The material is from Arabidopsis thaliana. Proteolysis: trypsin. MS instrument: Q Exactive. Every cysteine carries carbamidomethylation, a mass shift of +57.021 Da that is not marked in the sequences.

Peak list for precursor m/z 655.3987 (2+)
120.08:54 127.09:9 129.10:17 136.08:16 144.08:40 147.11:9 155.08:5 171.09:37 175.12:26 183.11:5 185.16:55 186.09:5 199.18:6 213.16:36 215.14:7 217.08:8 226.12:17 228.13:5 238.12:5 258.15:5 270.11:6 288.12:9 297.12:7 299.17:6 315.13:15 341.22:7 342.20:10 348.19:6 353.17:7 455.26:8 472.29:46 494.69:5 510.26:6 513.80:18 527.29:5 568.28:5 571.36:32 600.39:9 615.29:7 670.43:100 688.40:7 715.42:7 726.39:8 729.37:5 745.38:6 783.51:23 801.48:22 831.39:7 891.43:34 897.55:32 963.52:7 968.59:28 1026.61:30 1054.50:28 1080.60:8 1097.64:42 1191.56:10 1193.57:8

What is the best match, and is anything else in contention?
1. VIEANIVVPVTR (prob. 99%)

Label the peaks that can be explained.
175.12 is y1 | 185.16 is a2 | 186.09 is AN internal | 213.16 is b2 | 228.13 is NI internal | 297.12 is EAN-H2O internal | 299.17 is ANI internal | 315.13 is EAN internal | 342.20 is b3 | 455.26 is y4-NH3 | 472.29 is y4 | 510.26 is b5-NH3 | 527.29 is b5 | 571.36 is y5 | 670.43 is y6 | 783.51 is y7 | 897.55 is y8 | 968.59 is y9 | 1080.60 is y10-NH3 | 1097.64 is y10

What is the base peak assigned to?
Ion y6 is the peak at m/z 670.43: the last 6 residues (VVPVTR), charge 1+.

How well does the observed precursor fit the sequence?
The error is +4.8 ppm, given a calculated m/z of 655.3955.